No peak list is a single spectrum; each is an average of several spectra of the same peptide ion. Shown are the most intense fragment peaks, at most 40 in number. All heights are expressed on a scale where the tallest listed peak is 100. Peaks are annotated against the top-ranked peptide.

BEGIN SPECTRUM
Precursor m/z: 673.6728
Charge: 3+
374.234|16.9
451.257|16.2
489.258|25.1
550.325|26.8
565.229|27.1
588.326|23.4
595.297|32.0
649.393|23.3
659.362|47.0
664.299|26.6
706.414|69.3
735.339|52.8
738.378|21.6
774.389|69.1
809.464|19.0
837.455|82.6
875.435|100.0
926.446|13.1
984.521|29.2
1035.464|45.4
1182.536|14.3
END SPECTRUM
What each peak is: 374.23 = y4, 489.26 = y5 +D, 588.33 = y6 +V, 659.36 = y7 +A, 774.39 = y8 +D, 875.44 = y9 +T, 1035.46 = y10 +C[Carbamidomethyl], 1182.54 = y11 +F, 735.34 = y14++ +VGM, 451.26 = b4, 550.33 = b5 +V, 649.39 = b6 +V, 706.41 = b7 +G, 837.46 = b8 +M, 984.52 = b9 +F, 809.46 = a8
Proposed peptide: LHSLVVGMFC[Carbamidomethyl]TDAVDVGAK, 0.99
Modifications: carbamidomethylation on C10; Chemical formula: C88H143N23O27S2; Cleavages seen: 12 of 18; Order not shown by the fragments: L1-L4, V16-K19

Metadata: The origin of the sample is Zea mays. Fragment ions were generated by CID.